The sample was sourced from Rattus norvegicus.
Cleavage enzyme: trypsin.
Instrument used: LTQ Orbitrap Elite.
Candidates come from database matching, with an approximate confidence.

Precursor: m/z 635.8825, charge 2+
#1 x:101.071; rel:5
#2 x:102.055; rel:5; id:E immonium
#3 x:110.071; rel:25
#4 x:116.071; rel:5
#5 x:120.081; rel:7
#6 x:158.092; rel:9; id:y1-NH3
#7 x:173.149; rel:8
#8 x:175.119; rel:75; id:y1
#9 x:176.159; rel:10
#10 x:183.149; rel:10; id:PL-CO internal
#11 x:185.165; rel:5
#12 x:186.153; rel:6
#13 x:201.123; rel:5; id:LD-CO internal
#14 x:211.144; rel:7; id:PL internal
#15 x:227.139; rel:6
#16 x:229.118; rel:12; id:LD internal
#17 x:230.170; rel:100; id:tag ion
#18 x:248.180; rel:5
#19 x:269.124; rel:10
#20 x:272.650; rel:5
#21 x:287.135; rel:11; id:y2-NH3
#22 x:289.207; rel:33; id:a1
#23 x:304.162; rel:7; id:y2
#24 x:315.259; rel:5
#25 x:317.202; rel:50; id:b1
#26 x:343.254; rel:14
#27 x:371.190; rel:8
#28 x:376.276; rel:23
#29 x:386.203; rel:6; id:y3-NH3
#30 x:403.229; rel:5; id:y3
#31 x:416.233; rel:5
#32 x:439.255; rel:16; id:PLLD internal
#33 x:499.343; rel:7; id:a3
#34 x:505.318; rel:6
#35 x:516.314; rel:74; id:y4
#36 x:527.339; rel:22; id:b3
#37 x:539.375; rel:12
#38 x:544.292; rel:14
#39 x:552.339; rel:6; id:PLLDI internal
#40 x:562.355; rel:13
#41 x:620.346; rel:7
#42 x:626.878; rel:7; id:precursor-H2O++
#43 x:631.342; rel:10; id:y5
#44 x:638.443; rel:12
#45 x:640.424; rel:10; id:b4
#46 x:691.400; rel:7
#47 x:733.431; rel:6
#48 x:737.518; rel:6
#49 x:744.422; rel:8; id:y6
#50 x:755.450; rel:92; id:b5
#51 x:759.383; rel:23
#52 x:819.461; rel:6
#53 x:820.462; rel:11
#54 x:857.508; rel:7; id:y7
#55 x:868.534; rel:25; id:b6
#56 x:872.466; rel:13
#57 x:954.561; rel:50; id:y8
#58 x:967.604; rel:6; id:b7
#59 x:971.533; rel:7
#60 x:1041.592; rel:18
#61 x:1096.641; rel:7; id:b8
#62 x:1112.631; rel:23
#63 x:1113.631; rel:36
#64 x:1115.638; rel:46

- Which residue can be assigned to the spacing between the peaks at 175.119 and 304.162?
  Difference 129.043, in line with glutamate (E) (residue mass 129.043).

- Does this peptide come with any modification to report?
  Yes. Modification entry: a TMT 6/10/11-plex tag on the N-terminus.

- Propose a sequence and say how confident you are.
  (+229.16)-SPLLDIVER (99%)

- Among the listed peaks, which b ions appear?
  b1, b3, b4, b5, b6, b7 and b8.

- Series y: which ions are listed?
  y1, y2, y3, y4, y5, y6, y7 and y8.

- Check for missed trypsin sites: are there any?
  Missed sites: 0.